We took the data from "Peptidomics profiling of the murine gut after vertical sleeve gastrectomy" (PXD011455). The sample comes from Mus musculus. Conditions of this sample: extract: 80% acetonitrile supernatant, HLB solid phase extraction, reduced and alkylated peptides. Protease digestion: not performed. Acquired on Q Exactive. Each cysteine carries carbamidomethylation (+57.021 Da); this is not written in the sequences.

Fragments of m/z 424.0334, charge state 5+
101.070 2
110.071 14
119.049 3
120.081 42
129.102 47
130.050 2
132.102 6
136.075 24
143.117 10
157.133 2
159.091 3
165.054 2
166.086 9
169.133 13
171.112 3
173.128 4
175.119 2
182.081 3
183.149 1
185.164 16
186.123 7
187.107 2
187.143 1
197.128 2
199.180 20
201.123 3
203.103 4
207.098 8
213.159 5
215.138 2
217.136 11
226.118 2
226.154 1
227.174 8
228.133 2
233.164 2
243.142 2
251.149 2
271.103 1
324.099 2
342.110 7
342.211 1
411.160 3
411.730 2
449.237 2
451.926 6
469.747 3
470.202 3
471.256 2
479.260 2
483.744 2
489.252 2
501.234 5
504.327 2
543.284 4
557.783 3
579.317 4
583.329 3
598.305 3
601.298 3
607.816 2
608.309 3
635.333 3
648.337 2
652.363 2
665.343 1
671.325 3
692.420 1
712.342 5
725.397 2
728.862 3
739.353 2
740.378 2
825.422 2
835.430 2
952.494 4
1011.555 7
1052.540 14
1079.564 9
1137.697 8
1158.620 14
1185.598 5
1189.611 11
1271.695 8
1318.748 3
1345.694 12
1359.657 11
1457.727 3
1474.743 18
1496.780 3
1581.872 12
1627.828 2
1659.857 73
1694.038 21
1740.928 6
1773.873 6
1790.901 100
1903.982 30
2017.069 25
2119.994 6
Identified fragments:
182.081	y1
342.110	y2
470.202	y3
598.305	y4
712.342	y5
825.422	y6
1052.540	y9
1189.611	y10
1345.694	y12
449.237	y12 3+
1474.743	y13
1659.857	y15
1790.901	y16
1903.982	y17
952.494	y17 2+
635.333	y17 3+
2017.069	y18
213.159	b2
324.099	y2-H2O
1457.727	y13-NH3
728.862	y13-H2O 2+
1773.873	y16-NH3
185.164	a2
143.117	internal GL-CO
171.112	internal GL
186.123	internal GK
199.180	internal LL-CO
227.174	internal LL
228.133	internal IN
243.142	internal NK
110.071	imm. H
136.075	imm. Y
Leading candidate: VLLMGKEGVHGGLINKKCY
Chance of being right: 99%
Mass error: -1.3 ppm | Bonds covered: 14 of 18 | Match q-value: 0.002 | Taxon: Mus musculus | Measured neutral mass: 2115.131 Da